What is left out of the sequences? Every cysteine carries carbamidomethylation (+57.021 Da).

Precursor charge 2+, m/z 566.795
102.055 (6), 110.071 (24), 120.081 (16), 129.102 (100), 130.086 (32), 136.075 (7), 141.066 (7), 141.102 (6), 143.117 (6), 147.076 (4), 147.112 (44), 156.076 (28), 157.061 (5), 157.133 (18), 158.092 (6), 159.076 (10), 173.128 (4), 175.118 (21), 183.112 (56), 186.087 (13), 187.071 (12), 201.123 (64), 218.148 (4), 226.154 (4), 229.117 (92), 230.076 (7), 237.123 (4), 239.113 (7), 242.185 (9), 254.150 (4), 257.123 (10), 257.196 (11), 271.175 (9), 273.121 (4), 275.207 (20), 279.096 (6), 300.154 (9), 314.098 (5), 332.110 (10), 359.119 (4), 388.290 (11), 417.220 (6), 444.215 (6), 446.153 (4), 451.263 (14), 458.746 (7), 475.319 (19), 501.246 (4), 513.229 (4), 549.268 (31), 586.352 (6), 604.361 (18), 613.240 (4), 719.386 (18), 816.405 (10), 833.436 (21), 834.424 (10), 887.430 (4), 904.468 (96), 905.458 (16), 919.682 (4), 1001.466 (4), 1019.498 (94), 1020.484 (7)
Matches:
1. LDANDESLKK (near certain, 99%)
Calculated monoisotopic mass: 1131.5772 Da
Share of listed intensity explained: 66%
Bond coverage: 9 of 9
Order not fixed by the main ion series: none
Annotation: 147.112 -> y1 +K, 275.207 -> y2 +K, 388.290 -> y3 +L, 475.319 -> y4 +S, 604.361 -> y5 +E, 719.386 -> y6 +D, 833.436 -> y7 +N, 417.220 -> y7^2, 904.468 -> y8 +A, 1019.498 -> y9 +D, 229.117 -> b2 +LD, 300.154 -> b3 +A, 129.102 -> y1-18, 130.086 -> y1-17, 257.196 -> y2-18, 586.352 -> y5-18, 816.405 -> y7-17, 887.430 -> y8-17, 501.246 -> y9-18^2, 201.123 -> a2, 158.092 -> int. AN-28, 159.076 -> int. DA-28, 186.087 -> int. AN, 187.071 -> int. DA, 230.076 -> int. ND, 242.185 -> int. LK, 359.119 -> int. NDE, 102.055 -> imm(E)

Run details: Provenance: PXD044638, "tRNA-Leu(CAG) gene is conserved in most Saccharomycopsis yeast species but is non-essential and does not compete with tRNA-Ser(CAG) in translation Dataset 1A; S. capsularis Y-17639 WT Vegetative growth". Sample origin: Saccharomycopsis capsularis. The study tests whether the conserved tRNA-Leu(CAG) gene in Saccharomycopsis yeasts leads to leucine translation of CUG codons, which are normally read as serine. This dataset holds proteomics of wild-type S. capsularis grown vegetatively on YPD agar, measured as whole cell lysates or pseudo-fractions. Sample details: strain: NRRL Y-17639; genotype: wild type; material: cells; medium: YPD agar; time: vegetative growth, 3 days. Proteins were digested with trypsin. The experiment used Q Exactive as its mass spectrometer. Note that fragments of known charge are reported as if singly charged.